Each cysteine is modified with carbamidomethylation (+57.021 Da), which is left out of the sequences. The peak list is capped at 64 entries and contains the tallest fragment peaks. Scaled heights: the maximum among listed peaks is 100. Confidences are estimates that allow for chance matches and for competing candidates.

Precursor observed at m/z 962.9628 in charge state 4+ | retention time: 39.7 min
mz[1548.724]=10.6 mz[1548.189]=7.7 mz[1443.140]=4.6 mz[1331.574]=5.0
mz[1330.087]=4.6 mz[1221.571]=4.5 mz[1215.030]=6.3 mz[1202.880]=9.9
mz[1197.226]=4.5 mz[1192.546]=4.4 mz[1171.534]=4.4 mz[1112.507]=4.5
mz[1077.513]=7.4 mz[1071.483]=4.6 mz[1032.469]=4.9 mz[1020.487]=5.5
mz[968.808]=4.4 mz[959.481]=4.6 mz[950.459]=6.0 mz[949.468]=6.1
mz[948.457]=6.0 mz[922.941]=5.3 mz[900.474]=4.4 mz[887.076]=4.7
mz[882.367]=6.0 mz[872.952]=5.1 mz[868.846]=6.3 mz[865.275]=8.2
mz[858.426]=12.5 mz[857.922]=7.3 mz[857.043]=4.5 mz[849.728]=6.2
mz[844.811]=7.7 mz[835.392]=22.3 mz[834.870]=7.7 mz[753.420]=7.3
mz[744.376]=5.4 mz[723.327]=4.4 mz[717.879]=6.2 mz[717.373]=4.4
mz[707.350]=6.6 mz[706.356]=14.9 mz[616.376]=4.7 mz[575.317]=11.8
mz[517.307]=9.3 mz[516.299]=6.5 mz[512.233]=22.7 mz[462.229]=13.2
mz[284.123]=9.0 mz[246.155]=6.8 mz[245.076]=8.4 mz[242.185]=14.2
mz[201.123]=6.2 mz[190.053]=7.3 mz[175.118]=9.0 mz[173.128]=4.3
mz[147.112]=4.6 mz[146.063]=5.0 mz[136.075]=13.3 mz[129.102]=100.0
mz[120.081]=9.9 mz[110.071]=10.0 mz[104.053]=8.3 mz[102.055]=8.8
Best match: LKPGEIDPN[Deamidated]PETKPARPDPIDMDEDELEMLSEAR (long shot) or LKPGEIDPNPETKPARPDPIDMDEDELEMLSEAR isolated at M+1 (long shot)
What each peak is for the first candidate: 512.233 -> int(PGEID), 835.392 -> y(7), 706.356 -> y(6), 242.185 -> b(2), 462.229 -> y(4), 575.317 -> y(5), 1548.724 -> y(27)^2, 175.118 -> y(1), 284.123 -> int(PGE), 102.055 -> Imm-E, 104.053 -> Imm-M, 1077.513 -> y(9), 753.420 -> b(7), 246.155 -> y(2), 1215.030 -> y(21)^2, 949.468 -> b(9)-NH3+i, 948.457 -> b(9)-NH3, 872.952 -> b(16)^2, 1192.546 -> y(10)

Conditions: Sample origin: Homo sapiens. Digested with trypsin. The fragmentation method was HCD, and the measurements were made on Orbitrap Exploris 240.